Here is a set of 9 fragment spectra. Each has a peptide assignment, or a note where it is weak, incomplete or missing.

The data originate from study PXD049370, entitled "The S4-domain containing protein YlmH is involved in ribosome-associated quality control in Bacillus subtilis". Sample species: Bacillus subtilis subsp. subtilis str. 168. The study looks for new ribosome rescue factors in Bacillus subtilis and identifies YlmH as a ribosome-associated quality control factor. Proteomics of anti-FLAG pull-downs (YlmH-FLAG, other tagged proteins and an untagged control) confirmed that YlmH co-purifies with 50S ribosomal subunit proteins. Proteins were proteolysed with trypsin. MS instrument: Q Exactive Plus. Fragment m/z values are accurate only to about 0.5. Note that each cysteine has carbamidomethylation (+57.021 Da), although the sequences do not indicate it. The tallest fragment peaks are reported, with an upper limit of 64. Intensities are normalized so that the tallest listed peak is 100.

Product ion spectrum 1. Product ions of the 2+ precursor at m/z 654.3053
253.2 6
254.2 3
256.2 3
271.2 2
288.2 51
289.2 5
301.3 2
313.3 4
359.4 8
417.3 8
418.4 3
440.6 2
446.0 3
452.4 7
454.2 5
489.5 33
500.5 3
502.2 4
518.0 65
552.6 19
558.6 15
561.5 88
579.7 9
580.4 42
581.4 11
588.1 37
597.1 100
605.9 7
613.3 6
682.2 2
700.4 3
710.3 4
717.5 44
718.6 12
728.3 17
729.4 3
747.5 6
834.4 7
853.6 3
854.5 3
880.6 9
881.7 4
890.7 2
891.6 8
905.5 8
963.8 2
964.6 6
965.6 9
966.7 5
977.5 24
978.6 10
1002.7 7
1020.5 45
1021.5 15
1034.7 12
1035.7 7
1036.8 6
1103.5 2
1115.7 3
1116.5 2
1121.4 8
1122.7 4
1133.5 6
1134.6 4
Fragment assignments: 256.2 -> b3-H2O | 288.2 -> y2 | 313.3 -> b4-H2O | 359.4 -> y5^2+ | 417.3 -> y3 | 418.4 -> y3 iso1 | 489.5 -> y7^2+ | 518.0 -> y8^2+ | 561.5 -> y9^2+ | 580.4 -> y4 | 581.4 -> y4 iso1 | 588.1 -> y10-H2O^2+ | 597.1 -> y10^2+ | 710.3 -> b7-H2O | 717.5 -> y5 | 718.6 -> y5 iso1 | 728.3 -> b7 | 729.4 -> b7 iso1 | 880.6 -> y6 | 881.7 -> y6 iso1 | 891.6 -> b8 | 977.5 -> y7 | 978.6 -> y7 iso1 | 1020.5 -> b9 | 1021.5 -> b9 iso1 | 1034.7 -> y8 | 1035.7 -> y8 iso1 | 1115.7 -> b10-H2O | 1133.5 -> b10 | 1134.6 -> b10 iso1
Best match: DASGPYHYQ(+0.98)LR
Match confidence: 99%
Matched intensity: 79%

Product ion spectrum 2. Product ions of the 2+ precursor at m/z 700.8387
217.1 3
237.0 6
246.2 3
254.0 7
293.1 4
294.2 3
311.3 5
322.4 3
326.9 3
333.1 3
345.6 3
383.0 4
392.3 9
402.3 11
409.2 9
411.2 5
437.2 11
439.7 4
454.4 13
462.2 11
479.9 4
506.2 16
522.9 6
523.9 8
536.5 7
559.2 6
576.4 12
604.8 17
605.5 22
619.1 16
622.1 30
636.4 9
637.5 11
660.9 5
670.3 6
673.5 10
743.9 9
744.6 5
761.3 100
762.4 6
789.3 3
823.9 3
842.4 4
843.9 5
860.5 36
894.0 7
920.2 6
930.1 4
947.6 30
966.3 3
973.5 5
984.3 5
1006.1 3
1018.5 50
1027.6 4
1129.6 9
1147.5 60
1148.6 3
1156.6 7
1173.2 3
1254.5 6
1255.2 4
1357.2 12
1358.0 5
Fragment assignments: 254.0 -> b2 | 333.1 -> y3 | 437.2 -> b4-NH3 | 454.4 -> b4 | 462.2 -> y4 | 559.2 -> y5-NH3 | 576.4 -> y5 | 761.3 -> y7 | 762.4 -> y7 iso1 | 842.4 -> y8-H2O | 860.5 -> y8 | 947.6 -> y9 | 1018.5 -> y10 | 1129.6 -> y11-H2O | 1147.5 -> y11 | 1148.6 -> y11 iso1 | 1254.5 -> b12
Best match: (+26.02)-QVEASVANNEADK
Match confidence: 80%

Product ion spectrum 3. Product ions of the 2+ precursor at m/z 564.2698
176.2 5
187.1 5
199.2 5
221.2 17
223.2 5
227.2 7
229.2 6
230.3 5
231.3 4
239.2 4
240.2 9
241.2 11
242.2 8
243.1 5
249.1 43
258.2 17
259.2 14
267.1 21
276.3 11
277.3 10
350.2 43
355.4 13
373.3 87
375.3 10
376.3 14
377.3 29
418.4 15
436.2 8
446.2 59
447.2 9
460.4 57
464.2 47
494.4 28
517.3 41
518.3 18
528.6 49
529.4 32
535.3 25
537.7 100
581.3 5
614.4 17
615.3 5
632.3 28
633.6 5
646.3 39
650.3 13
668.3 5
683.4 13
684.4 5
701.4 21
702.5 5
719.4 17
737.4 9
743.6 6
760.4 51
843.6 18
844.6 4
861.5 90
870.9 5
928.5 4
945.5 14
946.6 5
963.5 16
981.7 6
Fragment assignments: 239.2 -> a2 | 249.1 -> b2-H2O | 258.2 -> y2-H2O | 267.1 -> b2 | 276.3 -> y2 | 350.2 -> b3-H2O | 373.3 -> y3 | 460.4 -> y4 | 464.2 -> b4-H2O | 581.3 -> b5 | 646.3 -> y6 | 650.3 -> b6-H2O | 668.3 -> b6 | 737.4 -> b7-H2O | 760.4 -> y7 | 861.5 -> y8 | 963.5 -> b9-H2O
Best match: EHTNVSSPQ(+0.98)K
Match confidence: 98%
Matched intensity: 43%

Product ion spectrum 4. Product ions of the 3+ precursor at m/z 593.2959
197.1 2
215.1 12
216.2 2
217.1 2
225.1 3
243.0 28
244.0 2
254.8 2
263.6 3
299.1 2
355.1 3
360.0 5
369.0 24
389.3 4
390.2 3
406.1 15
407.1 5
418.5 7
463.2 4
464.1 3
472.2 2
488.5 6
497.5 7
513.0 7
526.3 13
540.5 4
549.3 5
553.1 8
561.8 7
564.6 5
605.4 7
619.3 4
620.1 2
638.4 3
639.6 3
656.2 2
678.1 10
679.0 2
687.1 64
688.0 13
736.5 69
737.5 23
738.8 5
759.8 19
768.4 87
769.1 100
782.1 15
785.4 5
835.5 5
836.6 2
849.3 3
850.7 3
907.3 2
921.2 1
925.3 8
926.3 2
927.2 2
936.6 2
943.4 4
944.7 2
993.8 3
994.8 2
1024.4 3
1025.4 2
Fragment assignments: 215.1 -> a2 | 225.1 -> b2-H2O | 243.0 -> b2 | 369.0 -> y6^2+ or y10-H2O^3+ | 389.3 -> y3 | 406.1 -> b3 | 407.1 -> b3 iso1 | 472.2 -> b8^2+ | 526.3 -> y4 | 605.4 -> y11^2+ | 639.6 -> y5 | 656.2 -> b5 | 678.1 -> y12-H2O^2+ | 687.1 -> y12^2+ | 736.5 -> y6 | 737.5 -> y6 iso1 | 759.8 -> y13-H2O^2+ or y13-NH3^2+ | 768.4 -> y13^2+ | 785.4 -> b6 | 835.5 -> y7 | 836.6 -> y7 iso1 | 936.6 -> y8 | 943.4 -> b8 | 1024.4 -> b9-H2O | 1025.4 -> b9-H2O iso1
Best match: (+26.02)-SEYYSEGTVPLHTLR
Match confidence: 85%
Matched intensity: 61%

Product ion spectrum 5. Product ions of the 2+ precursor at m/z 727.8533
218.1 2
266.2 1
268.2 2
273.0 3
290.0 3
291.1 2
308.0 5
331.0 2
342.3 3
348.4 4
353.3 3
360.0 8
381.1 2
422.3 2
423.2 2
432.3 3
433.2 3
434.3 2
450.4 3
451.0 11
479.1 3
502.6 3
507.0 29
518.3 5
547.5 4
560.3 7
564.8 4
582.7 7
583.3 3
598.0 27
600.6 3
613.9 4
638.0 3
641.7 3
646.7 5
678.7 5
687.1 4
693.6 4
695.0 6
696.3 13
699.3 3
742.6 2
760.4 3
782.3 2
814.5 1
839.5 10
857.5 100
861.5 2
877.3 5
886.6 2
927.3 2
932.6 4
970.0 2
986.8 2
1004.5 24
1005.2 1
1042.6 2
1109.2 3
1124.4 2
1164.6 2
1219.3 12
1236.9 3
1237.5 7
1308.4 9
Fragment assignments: 218.1 -> y2 | 273.0 -> b2-H2O | 432.3 -> y4 | 451.0 -> b3 | 560.3 -> y5 | 582.7 -> y10^2+ | 598.0 -> b4 | 695.0 -> b5 | 760.4 -> y7 | 782.3 -> b6 | 839.5 -> y8-H2O | 857.5 -> y8 | 877.3 -> b7-H2O | 1004.5 -> y9 | 1124.4 -> b9 | 1219.3 -> b10-H2O | 1237.5 -> b10 | 1308.4 -> b11
Best match: (+27.99)-DFCFPSLQTIAK
Match confidence: 85%
Matched intensity: 58%

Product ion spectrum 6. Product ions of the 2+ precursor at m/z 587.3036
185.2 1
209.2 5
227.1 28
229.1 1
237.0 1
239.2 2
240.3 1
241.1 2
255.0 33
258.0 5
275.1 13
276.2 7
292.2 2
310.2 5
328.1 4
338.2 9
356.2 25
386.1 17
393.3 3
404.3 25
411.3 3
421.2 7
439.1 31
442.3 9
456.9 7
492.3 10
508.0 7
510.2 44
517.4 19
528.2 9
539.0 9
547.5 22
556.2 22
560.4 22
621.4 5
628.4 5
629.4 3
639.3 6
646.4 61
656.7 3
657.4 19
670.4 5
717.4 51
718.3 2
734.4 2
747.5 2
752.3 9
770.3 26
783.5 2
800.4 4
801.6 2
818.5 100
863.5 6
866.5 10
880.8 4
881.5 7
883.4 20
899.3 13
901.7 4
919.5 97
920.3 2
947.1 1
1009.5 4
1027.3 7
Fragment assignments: 227.1 -> a2 | 255.0 -> b2 | 275.1 -> y2 | 338.2 -> b3-H2O | 356.2 -> b3 | 386.1 -> y3-H2O | 404.3 -> y3 | 439.1 -> b4-H2O | 510.2 -> b5-H2O | 517.4 -> y4 | 528.2 -> b5 | 628.4 -> y5-H2O | 639.3 -> b6-H2O | 646.4 -> y5 | 657.4 -> b6 | 717.4 -> y6 | 718.3 -> y6 iso1 | 770.3 -> b7 | 800.4 -> y7-H2O | 801.6 -> y7-H2O iso1 | 818.5 -> y7 | 881.5 -> b8-H2O | 919.5 -> y8 | 920.3 -> y8 iso1 | 1009.5 -> b9-H2O
Best match: (+26.02)-DLTTAEIEQK
Match confidence: 90%
Matched intensity: 72%

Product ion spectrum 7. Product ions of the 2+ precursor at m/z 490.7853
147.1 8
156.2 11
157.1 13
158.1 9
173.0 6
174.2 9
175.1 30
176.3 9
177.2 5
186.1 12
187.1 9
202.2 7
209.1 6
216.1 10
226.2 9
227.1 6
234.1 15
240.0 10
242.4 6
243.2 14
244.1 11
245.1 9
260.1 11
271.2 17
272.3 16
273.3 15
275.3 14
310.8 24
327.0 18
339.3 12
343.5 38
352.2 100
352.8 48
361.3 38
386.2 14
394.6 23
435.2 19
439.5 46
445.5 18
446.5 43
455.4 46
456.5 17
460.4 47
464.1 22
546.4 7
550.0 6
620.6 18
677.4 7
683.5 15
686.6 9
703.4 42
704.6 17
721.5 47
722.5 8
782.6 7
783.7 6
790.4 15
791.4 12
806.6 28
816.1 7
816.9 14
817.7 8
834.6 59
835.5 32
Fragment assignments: 147.1 -> y1 | 242.4 -> y2-H2O | 243.2 -> y2-NH3 | 260.1 -> y2 | 361.3 -> y3 | 435.2 -> b3 | 546.4 -> y5 | 620.6 -> b5 | 683.5 -> y6 | 703.4 -> b6-H2O | 704.6 -> b6-H2O iso1 | 721.5 -> b6 | 722.5 -> b6 iso1 | 782.6 -> y7 | 834.6 -> b7 | 835.5 -> b7 iso1
Best match: (+42.01)-RVHNATIK
Match confidence: 85%
Matched intensity: 28%

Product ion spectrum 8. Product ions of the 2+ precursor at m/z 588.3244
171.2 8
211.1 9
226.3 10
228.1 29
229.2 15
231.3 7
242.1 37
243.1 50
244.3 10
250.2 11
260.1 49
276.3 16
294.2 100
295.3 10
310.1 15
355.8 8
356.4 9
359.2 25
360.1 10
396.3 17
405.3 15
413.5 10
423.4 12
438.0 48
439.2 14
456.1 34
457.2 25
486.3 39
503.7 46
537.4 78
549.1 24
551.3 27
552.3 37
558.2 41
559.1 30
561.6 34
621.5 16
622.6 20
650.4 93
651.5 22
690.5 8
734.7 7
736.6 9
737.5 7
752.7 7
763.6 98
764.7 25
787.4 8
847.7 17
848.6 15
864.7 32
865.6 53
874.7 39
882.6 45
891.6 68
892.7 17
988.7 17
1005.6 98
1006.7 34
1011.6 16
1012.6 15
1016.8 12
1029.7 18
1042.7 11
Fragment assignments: 171.2 -> b1 | 276.3 -> y2-H2O | 294.2 -> y2 | 396.3 -> b3-NH3 | 405.3 -> y3-H2O | 423.4 -> y3 | 503.7 -> y8^2+ | 537.4 -> y4 | 621.5 -> b5-H2O | 650.4 -> y5 | 651.5 -> y5 iso1 | 763.6 -> y6 | 764.7 -> y6 iso1 | 865.6 -> b7-NH3 | 882.6 -> b7 | 891.6 -> y7 | 892.7 -> y7 iso1 | 1005.6 -> y8 | 1006.7 -> y8 iso1 | 1011.6 -> b8-H2O | 1029.7 -> b8
Best match: (+42.01)-KNQLINEFK
Match confidence: 90%
Matched intensity: 50%

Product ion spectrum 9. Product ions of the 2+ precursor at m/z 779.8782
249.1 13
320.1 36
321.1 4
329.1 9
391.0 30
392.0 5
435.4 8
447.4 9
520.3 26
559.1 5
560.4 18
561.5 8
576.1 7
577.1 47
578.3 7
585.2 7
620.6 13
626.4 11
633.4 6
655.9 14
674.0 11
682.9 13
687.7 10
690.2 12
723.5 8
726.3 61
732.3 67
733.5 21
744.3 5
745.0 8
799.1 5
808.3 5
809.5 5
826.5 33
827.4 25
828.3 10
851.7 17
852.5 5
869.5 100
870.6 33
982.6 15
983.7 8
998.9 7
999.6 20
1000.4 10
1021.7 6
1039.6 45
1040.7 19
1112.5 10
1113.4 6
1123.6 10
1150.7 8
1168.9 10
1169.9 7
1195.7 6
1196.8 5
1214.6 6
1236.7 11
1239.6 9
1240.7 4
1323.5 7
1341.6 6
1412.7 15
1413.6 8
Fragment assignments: 249.1 -> b2 | 320.1 -> b3 | 391.0 -> b4 | 392.0 -> b4 iso1 | 435.4 -> y8^2+ | 447.4 -> y4 | 520.3 -> b5 | 559.1 -> b6-H2O | 560.4 -> y5 | 561.5 -> y5 iso1 | 577.1 -> b6 | 620.6 -> y12^2+ | 655.9 -> y13^2+ | 732.3 -> y7 | 733.5 -> y7 iso1 | 809.5 -> b8-H2O | 827.4 -> b8 | 828.3 -> b8 iso1 | 869.5 -> y8 | 870.6 -> y8 iso1 | 982.6 -> y9 | 983.7 -> y9 iso1 | 999.6 -> b10 | 1000.4 -> b10 iso1 | 1021.7 -> y10-H2O | 1039.6 -> y10 | 1040.7 -> y10 iso1 | 1112.5 -> b11 | 1113.4 -> b11 iso1 | 1150.7 -> y11-H2O | 1239.6 -> y12 | 1240.7 -> y12 iso1 | 1323.5 -> b13-H2O | 1341.6 -> b13 | 1412.7 -> b14 | 1413.6 -> b14 iso1
Best match: (+27.99)-GYAAEGIHGDLTQAK
Match confidence: 90%
Matched intensity: 69%